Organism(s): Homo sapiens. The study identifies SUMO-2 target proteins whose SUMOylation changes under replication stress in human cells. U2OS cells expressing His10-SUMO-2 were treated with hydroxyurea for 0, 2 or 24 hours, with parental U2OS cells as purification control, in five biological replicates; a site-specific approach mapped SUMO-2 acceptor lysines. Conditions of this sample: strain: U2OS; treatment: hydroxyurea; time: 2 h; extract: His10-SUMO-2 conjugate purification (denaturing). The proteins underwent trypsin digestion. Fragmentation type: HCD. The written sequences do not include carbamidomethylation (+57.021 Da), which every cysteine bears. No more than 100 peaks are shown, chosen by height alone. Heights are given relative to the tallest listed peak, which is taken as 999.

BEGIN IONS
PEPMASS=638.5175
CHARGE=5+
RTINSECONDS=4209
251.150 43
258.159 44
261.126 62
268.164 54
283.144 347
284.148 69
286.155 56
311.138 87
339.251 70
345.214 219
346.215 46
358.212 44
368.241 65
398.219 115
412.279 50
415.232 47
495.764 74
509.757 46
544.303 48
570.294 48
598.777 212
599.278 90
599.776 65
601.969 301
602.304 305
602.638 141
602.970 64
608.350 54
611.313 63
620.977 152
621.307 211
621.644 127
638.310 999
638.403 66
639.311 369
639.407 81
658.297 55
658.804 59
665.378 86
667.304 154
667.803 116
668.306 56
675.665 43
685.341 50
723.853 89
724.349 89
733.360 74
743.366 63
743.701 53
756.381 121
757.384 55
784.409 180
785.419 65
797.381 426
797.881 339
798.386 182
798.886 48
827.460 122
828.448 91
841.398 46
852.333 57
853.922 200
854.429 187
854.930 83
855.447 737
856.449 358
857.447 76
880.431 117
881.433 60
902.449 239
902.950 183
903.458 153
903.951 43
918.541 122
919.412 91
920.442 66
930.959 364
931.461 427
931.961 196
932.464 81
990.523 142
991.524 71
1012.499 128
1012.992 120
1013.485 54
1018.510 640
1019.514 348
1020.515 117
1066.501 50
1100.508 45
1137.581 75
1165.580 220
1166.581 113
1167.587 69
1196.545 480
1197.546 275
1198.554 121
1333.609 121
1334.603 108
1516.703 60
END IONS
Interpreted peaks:
345.21 → y3
611.31 → y5
841.40 → y7
1196.55 → y10
598.78 → y10++
1333.61 → y11
667.30 → y11++
723.85 → y12++
797.38 → y13++
853.92 → y14++
902.45 → y15++
601.97 → y15+++
930.96 → y16++
620.98 → y16+++
1012.50 → y17++
286.16 → b2
784.41 → b7
855.45 → b8
1018.51 → b9
509.76 → b9++
1165.58 → b10
658.30 → y11-H2O++
258.16 → a2
1137.58 → a10
251.15 → int. IH
268.16 → int. GPI
283.14 → int. YF-CO
311.14 → int. YF
358.21 → int. PIF
398.22 → int. FIH
415.23 → int. GPIF
284.15 → int. YF-CO iso1
346.22 → y3 iso1
599.28 → y10++ iso1
599.78 → y10++ iso2
602.30 → y15+++ iso1
602.64 → y15+++ iso2
602.97 → y15+++ iso3
621.31 → y16+++ iso1
621.64 → y16+++ iso2
658.80 → y11-H2O++ iso1
667.80 → y11++ iso1
668.31 → y11++ iso2
724.35 → y12++ iso1
797.88 → y13++ iso1
798.39 → y13++ iso2
798.89 → y13++ iso3
854.43 → y14++ iso1
854.93 → y14++ iso2
856.45 → b8 iso1
857.45 → b8 iso2
902.95 → y15++ iso1
903.46 → y15++ iso2
903.95 → y15++ iso3
931.46 → y16++ iso1
931.96 → y16++ iso2
932.46 → y16++ iso3
1012.99 → y17++ iso1
1013.49 → y17++ iso2
1019.51 → b9 iso1
1020.52 → b9 iso2
1166.58 → b10 iso1
1167.59 → b10 iso2
1197.55 → y10 iso1
1198.55 → y10 iso2
1334.60 → y11 iso1
Best hit: VWVRDGAAYFYGPIFIHPEETEHEPTK
Confidence: 99%
Mods: none | Calculated monoisotopic mass: 3187.5403 Da | Mass error: +3.4 ppm | Bonds covered: 15 of 26 | Protein's organism: Homo sapiens